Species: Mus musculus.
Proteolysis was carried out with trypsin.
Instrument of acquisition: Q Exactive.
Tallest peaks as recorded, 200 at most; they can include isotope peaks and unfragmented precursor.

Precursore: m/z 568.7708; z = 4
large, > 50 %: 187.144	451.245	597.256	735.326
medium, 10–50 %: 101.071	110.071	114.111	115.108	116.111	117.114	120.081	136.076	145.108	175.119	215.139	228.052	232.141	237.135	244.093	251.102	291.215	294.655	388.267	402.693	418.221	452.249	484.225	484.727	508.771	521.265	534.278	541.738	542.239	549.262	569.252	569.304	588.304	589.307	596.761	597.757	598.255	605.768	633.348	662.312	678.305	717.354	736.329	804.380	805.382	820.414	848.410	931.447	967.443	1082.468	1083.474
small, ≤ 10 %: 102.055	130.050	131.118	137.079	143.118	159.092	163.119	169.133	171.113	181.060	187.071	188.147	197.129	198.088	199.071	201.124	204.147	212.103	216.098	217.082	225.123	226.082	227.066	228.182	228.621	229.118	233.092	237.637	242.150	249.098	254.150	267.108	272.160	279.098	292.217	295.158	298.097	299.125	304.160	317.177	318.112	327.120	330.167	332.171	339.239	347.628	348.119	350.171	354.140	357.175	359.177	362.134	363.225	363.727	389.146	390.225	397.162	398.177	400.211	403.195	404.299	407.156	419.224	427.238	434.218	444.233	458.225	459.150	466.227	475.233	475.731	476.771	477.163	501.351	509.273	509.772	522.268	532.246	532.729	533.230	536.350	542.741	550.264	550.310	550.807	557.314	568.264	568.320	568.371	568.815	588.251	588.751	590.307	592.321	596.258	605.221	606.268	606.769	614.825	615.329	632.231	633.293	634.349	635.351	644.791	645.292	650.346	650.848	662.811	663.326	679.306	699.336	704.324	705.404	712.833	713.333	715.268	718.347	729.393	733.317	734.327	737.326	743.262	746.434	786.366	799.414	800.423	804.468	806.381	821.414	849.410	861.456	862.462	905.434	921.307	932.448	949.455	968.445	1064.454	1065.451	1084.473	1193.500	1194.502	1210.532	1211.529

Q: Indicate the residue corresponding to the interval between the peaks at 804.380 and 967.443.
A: gap=163.063; residue=tyrosine (Y); residue mass=163.063

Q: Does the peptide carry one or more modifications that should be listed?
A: Yes, it is modified: an iTRAQ 4-plex tag on the N-terminus, carbamidomethylation on C15 and an iTRAQ 4-plex tag on K16.

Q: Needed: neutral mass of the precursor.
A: Computed: 2271.054 Da. Method: (m/z − 1.00728) × 4.

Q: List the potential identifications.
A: [iTRAQ4plex]-SWMEGLTLQDYSEHC[Carbamidomethyl]K[iTRAQ4plex]
Chance of being right: 99%

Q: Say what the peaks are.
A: 291.22 y1, 451.25 y2, 588.30 y3, 294.66 y3^2, 717.35 y4, 359.18 y4^2, 804.38 y5, 402.69 y5^2, 967.44 y6, 484.23 y6^2, 1082.47 y7, 541.74 y7^2, 1210.53 y8, 605.77 y8^2, 662.31 y9^2, 712.83 y10^2, 232.14 b1, 418.22 b2, 549.26 b3, 678.31 b4, 735.33 b5, 848.41 b6, 949.46 b7, 434.22 y2-NH3, 699.34 y4-H2O, 350.17 y4-H2O^2, 786.37 y5-H2O, 1064.45 y7-H2O, 532.73 y7-H2O^2, 533.23 y7-NH3^2, 1193.50 y8-NH3, 596.76 y8-H2O^2, 597.26 y8-NH3^2, 704.32 y10-NH3^2, 400.21 b2-H2O, 931.45 b7-H2O, 204.15 a1, 390.23 a2, 521.27 a3, 820.41 a6, 143.12 int. GL-CO, 171.11 int. GL, 187.07 int. EG, 187.14 int. LT-CO, 197.13 int. LT-H2O, 199.07 int. SE-H2O, 215.14 int. LT, 216.10 int. QD-CO, 217.08 int. SE, 233.09 int. YS-H2O, 242.15 int. LQ, 244.09 int. QD, 249.10 int. EH-H2O, 251.10 int. YS, 254.15 int. GLT-H2O, 267.11 int. EH, 272.16 int. GLT, 279.10 int. DY, 298.10 int. HC[Carbamidomethyl], 318.11 int. MEG, 354.14 int. SEH, 357.18 int. LQD, 407.16 int. QDY, 458.23 int. TLQD, 101.07 imm. Q, 102.06 imm. E, 110.07 imm. H, 136.08 imm. Y, 159.09 imm. W, 145.11 cleaved tag, 114.11 tag reporter, 115.11 tag reporter, 116.11 tag reporter, 117.11 tag reporter, 137.08 imm. Y isotope, 188.15 int. LT-CO isotope, 292.22 y1 isotope, 295.16 y3^2 isotope, 403.20 y5^2 isotope, 419.22 b2 isotope, 452.25 y2 isotope, 484.73 y6^2 isotope, 522.27 a3 isotope, 542.24 y7^2 isotope, 542.74 y7^2 2nd isotope, 550.26 b3 isotope, 589.31 y3 isotope, 590.31 y3 2nd isotope, 597.76 y8-NH3^2 isotope, 598.26 y8-NH3^2 2nd isotope, 606.27 y8^2 isotope, 606.77 y8^2 2nd isotope, 662.81 y9^2 isotope, 679.31 b4 isotope, 713.33 y10^2 isotope, 736.33 b5 isotope, 737.33 b5 2nd isotope, 805.38 y5 isotope, 806.38 y5 2nd isotope, 821.41 a6 isotope, 849.41 b6 isotope, 932.45 b7-H2O isotope, 968.45 y6 isotope, 1065.45 y7-H2O isotope, 1083.47 y7 isotope, 1084.47 y7 2nd isotope, 1194.50 y8-NH3 isotope, 1211.53 y8 isotope

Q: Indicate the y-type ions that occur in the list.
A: y1, y2, y3, y4, y5, y6, y7, y8, y9 and y10.

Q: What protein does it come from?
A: 26S proteasome non-ATPase regulatory subunit 14 (Psmd14, O35593), residues 224 to 239.